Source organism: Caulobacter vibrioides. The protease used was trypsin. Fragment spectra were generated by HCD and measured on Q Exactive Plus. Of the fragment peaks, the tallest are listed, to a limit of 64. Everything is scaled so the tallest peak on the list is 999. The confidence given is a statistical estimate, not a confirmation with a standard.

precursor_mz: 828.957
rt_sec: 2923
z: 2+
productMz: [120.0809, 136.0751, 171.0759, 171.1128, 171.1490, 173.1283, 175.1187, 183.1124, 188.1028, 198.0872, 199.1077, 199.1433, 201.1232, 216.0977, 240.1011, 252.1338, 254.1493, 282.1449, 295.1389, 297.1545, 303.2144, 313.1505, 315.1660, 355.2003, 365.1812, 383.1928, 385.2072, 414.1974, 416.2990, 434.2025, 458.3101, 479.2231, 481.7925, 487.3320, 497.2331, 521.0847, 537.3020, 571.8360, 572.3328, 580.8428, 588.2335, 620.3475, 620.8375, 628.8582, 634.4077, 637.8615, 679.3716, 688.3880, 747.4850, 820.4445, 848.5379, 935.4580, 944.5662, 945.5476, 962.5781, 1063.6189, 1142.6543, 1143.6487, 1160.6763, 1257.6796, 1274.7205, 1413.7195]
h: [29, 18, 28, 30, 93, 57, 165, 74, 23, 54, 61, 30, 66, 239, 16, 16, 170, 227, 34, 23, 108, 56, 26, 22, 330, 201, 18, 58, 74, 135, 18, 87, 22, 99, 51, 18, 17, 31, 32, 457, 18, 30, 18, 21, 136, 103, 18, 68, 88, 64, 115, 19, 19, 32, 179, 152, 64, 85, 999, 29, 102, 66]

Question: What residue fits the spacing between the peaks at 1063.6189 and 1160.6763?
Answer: Measured gap 97.0574 versus residue mass 97.0528: a match to proline (P).

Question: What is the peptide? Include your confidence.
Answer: [-17.0265]-QAVTNPTNTLFAIKR
P(correct): 99%

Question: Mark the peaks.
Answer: y(1) 175.1187 | y(2) 303.2144 | y(3) 416.2990 | y(4) 487.3320 | y(5) 634.4077 | y(6) 747.4850 | y(7) 848.5379 | y(8) 962.5781 | y(8)++ 481.7925 | y(9) 1063.6189 | y(10) 1160.6763 | y(10)++ 580.8428 | y(11) 1274.7205 | y(11)++ 637.8615 | y(12)++ 688.3880 | b(3) 282.1449 | b(4) 383.1928 | b(5) 497.2331 | y(8)-H2O 944.5662 | y(8)-NH3 945.5476 | y(10)-H2O 1142.6543 | y(10)-NH3 1143.6487 | y(10)-H2O++ 571.8360 | y(10)-NH3++ 572.3328 | y(11)-NH3 1257.6796 | y(11)-H2O++ 628.8582 | b(4)-H2O 365.1812 | b(5)-H2O 479.2231 | a(3) 254.1493 | a(4) 355.2003 | p-NH3++ 820.4445 | int. AV 171.1128 | int. VT-CO 173.1283 | int. VT-H2O 183.1124 | int. TN-CO 188.1028 | int. TN-H2O 198.0872 | int. PT 199.1077 | int. VT 201.1232 | int. TN 216.0977 | int. TNP-H2O 295.1389 | int. VTN-H2O 297.1545 | int. TNP 313.1505 | int. VTN 315.1660 | int. TNPT 414.1974 | Imm-F 120.0809

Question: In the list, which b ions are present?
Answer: b3, b4 and b5.

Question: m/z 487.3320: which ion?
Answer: The peak at m/z 487.3320 is y(4): the last 4 residues (AIKR), charge 1+.

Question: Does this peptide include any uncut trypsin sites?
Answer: 1: after K14.

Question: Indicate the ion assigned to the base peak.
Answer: The ion at m/z 1160.6763 is y(10), corresponding to the last 10 residues (PTNTLFAIKR), charge 1+.